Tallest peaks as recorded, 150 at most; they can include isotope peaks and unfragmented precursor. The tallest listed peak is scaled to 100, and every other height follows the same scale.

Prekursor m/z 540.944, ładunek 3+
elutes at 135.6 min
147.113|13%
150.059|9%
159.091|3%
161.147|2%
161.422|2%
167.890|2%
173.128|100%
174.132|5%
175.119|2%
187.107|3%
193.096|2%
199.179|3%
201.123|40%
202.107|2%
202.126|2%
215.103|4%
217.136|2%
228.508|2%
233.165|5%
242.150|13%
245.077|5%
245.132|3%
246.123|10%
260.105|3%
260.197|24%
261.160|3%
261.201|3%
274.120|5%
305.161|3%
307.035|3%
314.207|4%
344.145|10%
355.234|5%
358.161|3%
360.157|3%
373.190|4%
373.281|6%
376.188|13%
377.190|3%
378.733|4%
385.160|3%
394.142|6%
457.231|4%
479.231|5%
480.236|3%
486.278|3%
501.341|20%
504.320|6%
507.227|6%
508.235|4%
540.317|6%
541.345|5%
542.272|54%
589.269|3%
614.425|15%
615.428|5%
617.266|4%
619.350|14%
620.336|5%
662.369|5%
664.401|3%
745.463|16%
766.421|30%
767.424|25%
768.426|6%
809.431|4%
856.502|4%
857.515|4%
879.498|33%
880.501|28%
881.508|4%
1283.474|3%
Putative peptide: VDELC(+57.02)MQMLGAILK, 99%
Molecular formula: C69H121N17O21S3 | Calculated monoisotopic mass: 1619.8085 Da | Backbone bonds with an ion: 10 of 13 | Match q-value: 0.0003 | Protein match: Putative regulatory protein (Bd2879, Q6MJA2) | Protein's organism: Bdellovibrio bacteriovorus | Residues the ladder does not order: V1-D2, M6-Q7, G10-A11
Labelled peaks: y1 at 147.113; a2 at 187.107; b2 at 215.103; internal LGA at 242.150; y2 at 260.197; y2 13C at 261.201; b3 at 344.145; internal LGAI at 355.234; internal DEL at 358.161; internal QML at 373.190; y3 at 373.281; b4 at 457.231; y5 at 501.341; a5 at 589.269; y6 at 614.425; y6 13C at 615.428; b5 at 617.266; y7 at 745.463; y8-NH3 at 856.502
Probably co-isolated: SLLFDMLLK, charge 2, m/z 540.31; its peaks: b2 at 201.123; b3 at 314.207; y4 at 504.320; y5 at 619.350; y6 at 766.421; y7 at 879.498

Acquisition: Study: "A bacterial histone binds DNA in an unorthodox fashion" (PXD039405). Protein cleavage by trypsin. Precursors were fragmented using HCD.